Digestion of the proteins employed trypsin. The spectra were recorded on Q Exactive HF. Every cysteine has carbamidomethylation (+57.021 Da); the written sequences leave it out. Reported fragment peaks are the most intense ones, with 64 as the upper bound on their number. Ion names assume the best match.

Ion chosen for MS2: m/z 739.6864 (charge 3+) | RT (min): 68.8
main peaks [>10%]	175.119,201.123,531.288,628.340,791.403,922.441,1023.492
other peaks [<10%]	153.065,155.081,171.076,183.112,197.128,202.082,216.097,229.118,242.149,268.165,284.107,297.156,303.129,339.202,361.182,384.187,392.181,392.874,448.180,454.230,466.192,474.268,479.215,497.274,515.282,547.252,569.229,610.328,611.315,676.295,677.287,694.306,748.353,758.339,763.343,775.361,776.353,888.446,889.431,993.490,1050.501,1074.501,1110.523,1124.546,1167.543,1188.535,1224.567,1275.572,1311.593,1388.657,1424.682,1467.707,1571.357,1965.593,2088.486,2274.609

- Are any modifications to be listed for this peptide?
  Negative.

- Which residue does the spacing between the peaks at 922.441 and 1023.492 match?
  The match is threonine (T): gap 101.051, residue mass 101.048.

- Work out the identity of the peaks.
  y1 175.119, y3 361.182, y4 474.268, y5 531.288, y6 628.340, y7 791.403, y8 922.441, y9 1023.492, y10 1110.523, y11 1167.543, y12 1224.567, y13 1311.593, y14 1424.682, b2 229.118, b3 392.181, b4 479.215, b6 694.306, b9 993.490, b10 1050.501, y6-H2O 610.328, y6-NH3 611.315, y10-NH3^2+ 547.252, b6-H2O 676.295, b7-H2O 775.361, b8-H2O 888.446, b8-NH3 889.431, a2 201.123, PG internal 155.081, SN internal 202.082, NT internal 216.097, GIA internal 242.149, PGI internal 268.165, SNT internal 303.129, PGIA internal 339.202, PGIAD internal 454.230, YSNT internal 466.192

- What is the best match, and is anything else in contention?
  DLYSNTVLSGGSTMYPGIADR (prob. 99%)

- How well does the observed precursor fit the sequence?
  Using the theoretical m/z of 739.6879, one obtains an error of -2.1 ppm.

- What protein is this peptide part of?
  Actin-1 (P53470), residues 293 to 313; number of other genes with the same peptide: 1.